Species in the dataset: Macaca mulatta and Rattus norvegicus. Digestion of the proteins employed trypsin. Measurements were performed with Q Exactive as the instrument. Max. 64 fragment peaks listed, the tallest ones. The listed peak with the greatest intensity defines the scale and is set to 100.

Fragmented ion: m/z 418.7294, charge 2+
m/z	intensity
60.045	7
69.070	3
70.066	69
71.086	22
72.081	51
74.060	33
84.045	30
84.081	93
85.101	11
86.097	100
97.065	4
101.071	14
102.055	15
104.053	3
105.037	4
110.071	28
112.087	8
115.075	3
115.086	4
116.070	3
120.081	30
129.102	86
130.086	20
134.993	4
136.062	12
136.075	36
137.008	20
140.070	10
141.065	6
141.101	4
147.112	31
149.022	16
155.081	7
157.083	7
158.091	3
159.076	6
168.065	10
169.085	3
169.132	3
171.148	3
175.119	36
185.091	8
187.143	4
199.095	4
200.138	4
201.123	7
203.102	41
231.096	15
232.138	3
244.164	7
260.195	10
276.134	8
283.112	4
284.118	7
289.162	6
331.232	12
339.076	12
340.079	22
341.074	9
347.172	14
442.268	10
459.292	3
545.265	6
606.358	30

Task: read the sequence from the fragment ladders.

The precursor is at m/z 418.7294, its charge is 2+, and its neutral mass is 835.444 Da.

y series (read from the C-terminus; start 19.018, water plus a proton):
y1 147.112: +128.094 = K
y2 260.195: +113.083 = L/I
y3 331.232: +71.037 = A
y4 459.292: +128.060 = Q
y5 606.358: +147.066 = F
MH+ minus the last y ion: 230.09 = maybe E + T, or M + V; order not shown

That gives [230.09 Da]FQALK; these steps do not settle the rest. Any L could be I.

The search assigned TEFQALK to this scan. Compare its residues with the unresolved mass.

TE accounts for the 230.09 gap (calc. 230.090).
Peptide mass: 835.444 Da (calculated).

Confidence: near certain
Ions assigned: 74.060 a(1) | 84.045 immonium E-H2O | 84.081 immonium K-NH3 | 86.097 immonium L/I | 101.071 immonium Q | 102.055 immonium E | 120.081 immonium F | 129.102 y(1)-H2O | 130.086 y(1)-NH3 | 147.112 y(1) | 203.102 a(2) | 231.096 b(2) | 260.195 y(2) | 331.232 y(3) | 347.172 int. FQA | 442.268 y(4)-NH3 | 459.292 y(4) | 606.358 y(5)